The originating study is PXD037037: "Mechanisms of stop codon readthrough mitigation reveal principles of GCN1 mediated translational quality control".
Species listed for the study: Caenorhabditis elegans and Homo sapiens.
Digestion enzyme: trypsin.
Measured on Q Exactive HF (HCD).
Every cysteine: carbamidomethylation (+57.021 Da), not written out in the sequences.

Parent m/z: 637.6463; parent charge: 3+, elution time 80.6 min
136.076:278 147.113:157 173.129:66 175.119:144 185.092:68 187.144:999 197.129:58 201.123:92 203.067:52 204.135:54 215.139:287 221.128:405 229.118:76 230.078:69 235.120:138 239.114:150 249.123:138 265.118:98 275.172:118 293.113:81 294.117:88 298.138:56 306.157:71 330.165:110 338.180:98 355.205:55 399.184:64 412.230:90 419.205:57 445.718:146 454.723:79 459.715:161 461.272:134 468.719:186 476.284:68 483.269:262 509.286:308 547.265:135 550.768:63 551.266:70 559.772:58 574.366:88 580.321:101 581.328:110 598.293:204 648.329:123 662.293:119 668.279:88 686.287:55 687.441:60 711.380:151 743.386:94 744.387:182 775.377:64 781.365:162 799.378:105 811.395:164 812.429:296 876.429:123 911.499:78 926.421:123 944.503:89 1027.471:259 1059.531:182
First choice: ETGNHFIHVTLDGAPM(ox)R
Estimated confidence: weak
Next best: ETGNHFIHVTLDGAP(ox)MR - very weak
Protein match: Calponin-homology (CH) domain-containing protein (fln-1, U4PBJ9)
Species: Caenorhabditis elegans
Neutral mass: 1909.917 Da
Identified fragments under the best match: 175.119 y1; 419.205 y3; 459.715 b8-H2O^2+; 468.719 b8^2+; 483.269 y5-CH4SO; 547.265 y5; 559.772 b10-H2O^2+; 598.293 y6-CH4SO; 662.293 y6; 668.279 b6-H2O; 686.287 b6; 711.380 y7-CH4SO; 775.377 y7; 781.365 b7-H2O; 799.378 b7; 812.429 y8-CH4SO; 876.429 y8; 911.499 y9-CH4SO